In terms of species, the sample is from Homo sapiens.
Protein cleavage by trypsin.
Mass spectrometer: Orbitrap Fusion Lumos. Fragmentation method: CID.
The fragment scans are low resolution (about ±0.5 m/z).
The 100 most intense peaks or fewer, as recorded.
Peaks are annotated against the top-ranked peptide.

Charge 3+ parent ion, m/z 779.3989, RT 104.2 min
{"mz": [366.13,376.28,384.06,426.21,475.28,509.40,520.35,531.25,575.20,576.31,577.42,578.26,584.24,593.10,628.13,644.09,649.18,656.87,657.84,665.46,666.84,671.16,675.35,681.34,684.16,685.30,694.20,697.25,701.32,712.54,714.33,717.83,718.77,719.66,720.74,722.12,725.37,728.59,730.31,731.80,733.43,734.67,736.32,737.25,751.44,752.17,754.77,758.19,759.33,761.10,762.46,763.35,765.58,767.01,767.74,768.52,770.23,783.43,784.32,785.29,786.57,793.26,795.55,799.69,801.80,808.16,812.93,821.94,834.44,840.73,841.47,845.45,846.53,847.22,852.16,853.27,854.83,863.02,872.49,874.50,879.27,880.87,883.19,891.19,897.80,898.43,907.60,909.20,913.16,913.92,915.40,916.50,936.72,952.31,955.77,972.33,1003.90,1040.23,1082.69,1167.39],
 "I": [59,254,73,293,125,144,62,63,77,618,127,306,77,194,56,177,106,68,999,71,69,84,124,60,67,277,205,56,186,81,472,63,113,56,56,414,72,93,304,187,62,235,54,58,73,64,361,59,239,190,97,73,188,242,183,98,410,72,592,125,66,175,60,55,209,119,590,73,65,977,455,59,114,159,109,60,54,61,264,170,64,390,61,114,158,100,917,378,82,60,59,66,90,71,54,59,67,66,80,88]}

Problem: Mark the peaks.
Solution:
  657.84 b11^2
  784.32 b6
  812.93 b15-H2O^2
  714.33 b12^2
  909.20 y9
  426.21 y4
  685.30 b5
  872.49 b16^2
  694.20 y6
  593.10 y5
  785.29 b6 13C
  852.16 y8
  649.18 y12^2
  584.24 b10^2
  821.94 b15^2
  853.27 y8 13C

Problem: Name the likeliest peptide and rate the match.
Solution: (+229.16)-VGALDVPASQFLGSATS(+79.97)PGPR
Chance of being right: 98%

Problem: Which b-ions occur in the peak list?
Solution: b5, b6, b10, b11, b12, b15 and b16.

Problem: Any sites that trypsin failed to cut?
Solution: Count: 0.